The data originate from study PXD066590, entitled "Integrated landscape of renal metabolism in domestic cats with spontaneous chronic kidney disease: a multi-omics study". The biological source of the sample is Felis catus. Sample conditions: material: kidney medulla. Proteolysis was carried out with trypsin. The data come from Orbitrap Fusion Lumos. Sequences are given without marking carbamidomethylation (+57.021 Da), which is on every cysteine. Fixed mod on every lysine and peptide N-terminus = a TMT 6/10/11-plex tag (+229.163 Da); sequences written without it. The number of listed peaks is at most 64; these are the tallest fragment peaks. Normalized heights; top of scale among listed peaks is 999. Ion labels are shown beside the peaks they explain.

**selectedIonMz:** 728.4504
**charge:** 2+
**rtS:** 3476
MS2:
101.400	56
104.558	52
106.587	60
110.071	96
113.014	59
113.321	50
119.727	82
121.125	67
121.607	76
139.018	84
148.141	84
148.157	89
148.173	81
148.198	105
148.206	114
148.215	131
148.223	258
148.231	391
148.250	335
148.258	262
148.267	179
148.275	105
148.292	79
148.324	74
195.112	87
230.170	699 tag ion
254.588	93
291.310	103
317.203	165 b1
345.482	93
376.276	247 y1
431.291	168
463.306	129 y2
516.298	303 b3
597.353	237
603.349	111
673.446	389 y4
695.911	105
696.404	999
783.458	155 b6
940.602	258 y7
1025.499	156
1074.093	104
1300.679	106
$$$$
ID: SAQPGIPLSK
ID confidence: confident
Next best: nothing close
Modifications: only the fixed ones
Share of listed intensity explained: 31%
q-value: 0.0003
Protein match: ArfGAP with SH3 domain, ankyrin repeat and PH domain 2 (ASAP2, A0ABI7VQ32)